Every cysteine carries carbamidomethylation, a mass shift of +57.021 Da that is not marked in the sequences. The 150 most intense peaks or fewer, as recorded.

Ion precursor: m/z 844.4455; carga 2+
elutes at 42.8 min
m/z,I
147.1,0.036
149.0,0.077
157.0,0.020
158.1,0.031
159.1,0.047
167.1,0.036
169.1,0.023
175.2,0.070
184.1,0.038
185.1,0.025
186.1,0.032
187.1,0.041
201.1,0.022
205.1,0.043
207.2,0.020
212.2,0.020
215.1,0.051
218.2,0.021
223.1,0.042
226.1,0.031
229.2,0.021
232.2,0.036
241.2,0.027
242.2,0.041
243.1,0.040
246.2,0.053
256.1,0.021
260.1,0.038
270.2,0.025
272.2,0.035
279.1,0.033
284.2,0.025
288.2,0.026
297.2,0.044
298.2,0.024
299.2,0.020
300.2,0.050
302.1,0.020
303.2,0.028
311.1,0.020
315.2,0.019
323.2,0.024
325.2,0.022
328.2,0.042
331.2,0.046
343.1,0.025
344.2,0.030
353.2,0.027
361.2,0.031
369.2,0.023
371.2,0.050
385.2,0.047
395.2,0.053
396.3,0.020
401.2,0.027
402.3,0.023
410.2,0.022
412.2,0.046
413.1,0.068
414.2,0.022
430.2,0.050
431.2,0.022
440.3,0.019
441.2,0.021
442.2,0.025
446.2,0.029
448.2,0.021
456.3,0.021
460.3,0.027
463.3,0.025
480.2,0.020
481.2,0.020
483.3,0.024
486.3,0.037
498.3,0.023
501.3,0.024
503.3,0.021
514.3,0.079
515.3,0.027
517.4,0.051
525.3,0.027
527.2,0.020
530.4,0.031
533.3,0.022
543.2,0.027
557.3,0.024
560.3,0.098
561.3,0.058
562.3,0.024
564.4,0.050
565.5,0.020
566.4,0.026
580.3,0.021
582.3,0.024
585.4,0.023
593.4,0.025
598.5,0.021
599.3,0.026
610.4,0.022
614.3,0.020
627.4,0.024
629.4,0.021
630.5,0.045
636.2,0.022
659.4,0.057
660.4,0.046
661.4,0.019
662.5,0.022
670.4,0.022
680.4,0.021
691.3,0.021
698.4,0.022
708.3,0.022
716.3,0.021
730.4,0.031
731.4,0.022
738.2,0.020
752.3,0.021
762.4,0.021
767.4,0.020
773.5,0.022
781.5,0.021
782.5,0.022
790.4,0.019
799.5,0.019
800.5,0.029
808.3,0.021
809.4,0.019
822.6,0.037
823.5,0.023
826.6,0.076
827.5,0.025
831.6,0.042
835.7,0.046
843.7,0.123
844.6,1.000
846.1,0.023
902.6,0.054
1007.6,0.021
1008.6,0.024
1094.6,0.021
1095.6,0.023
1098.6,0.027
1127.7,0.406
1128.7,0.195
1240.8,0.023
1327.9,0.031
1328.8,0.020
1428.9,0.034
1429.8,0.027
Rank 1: QMTSLPQATTVQVAGR
Reliability: very strong
Modified residues: none
Matched intensity: 25%
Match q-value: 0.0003
Species: Trypanosoma brucei
Observed mass: 1686.876 Da
Interpreted peaks:
175.2: y1
303.2: y3
530.4: y5
629.4: y6
730.4: y7
831.6: y8
902.6: y9
1127.7: y11
564.4: y11++
1240.8: y12
1327.9: y13
1428.9: y14
260.1: b2
361.2: b3
448.2: b4
158.1: y1-NH3
215.1: y2-NH3
385.2: y4-NH3
242.2: b2-H2O
343.1: b3-H2O
344.2: b3-NH3
430.2: b4-H2O
543.2: b5-H2O
533.3: a5
630.5: a6
835.7: prec-H2O++
1128.7: y11 isotope
1328.8: y13 isotope
1429.8: y14 isotope

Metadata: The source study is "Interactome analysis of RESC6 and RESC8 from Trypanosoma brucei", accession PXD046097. Source species: Trypanosoma brucei. Sample details: strain: procyclic form 29-13; material: mitochondrial extract; extract: streptavidin pulldown of biotinylated proteins; genotype: RESC6-TurboID, RESC14 RNAi. Protein digestion was performed with trypsin. Acquisition: HCD on Orbitrap Fusion Lumos. Fragment m/z values are accurate only to about 0.5.